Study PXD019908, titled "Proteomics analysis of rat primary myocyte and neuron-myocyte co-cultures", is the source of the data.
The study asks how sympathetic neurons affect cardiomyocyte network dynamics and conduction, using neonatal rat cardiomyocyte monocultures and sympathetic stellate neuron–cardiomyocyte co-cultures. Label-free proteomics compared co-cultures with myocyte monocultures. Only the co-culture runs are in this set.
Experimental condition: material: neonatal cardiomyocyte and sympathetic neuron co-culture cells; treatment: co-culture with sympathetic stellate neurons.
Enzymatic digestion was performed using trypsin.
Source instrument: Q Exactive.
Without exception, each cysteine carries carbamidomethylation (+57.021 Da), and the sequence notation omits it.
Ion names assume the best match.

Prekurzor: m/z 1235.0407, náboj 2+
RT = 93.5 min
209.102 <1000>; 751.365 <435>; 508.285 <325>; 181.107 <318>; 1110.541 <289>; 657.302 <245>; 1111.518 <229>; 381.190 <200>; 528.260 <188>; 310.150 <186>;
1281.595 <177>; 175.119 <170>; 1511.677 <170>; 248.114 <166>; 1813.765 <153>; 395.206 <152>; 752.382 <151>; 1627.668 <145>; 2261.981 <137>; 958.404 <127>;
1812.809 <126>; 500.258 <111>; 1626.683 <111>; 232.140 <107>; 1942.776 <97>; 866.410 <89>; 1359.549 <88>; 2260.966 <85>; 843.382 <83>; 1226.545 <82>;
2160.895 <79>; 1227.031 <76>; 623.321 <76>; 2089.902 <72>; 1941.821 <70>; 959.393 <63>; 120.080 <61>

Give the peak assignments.
175.119 (y1 +R), 232.140 (y2 +G), 395.206 (y3 +Y), 508.285 (y4 +I), 623.321 (y5 +D), 751.365 (y6 +Q), 866.410 (y7 +D), 1110.541 (y9 +PF), 1281.595 (y11 +GN), 1511.677 (y13 +TE), 1626.683 (y14 +D), 1812.809 (y15 +W), 1941.821 (y16 +E), 2260.966 (y19 +TAF), 209.102 (b2 +HA), 310.150 (b3 +T), 381.190 (b4 +A), 528.260 (b5 +F), 657.302 (b6 +E), 843.382 (b7 +W), 958.404 (b8 +D), 1359.549 (b12), 181.107 (a2), 500.258 (a5), 1226.545 (precursor-NH3++), 120.080 (Imm-F), 2261.981 (y19 iso1)

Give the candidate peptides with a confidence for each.
HATAFEWDTEGNPFDQDIYGR [99%]

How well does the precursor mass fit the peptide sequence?
The calculated value is m/z 1235.0407, and the resulting error is 0.0 ppm.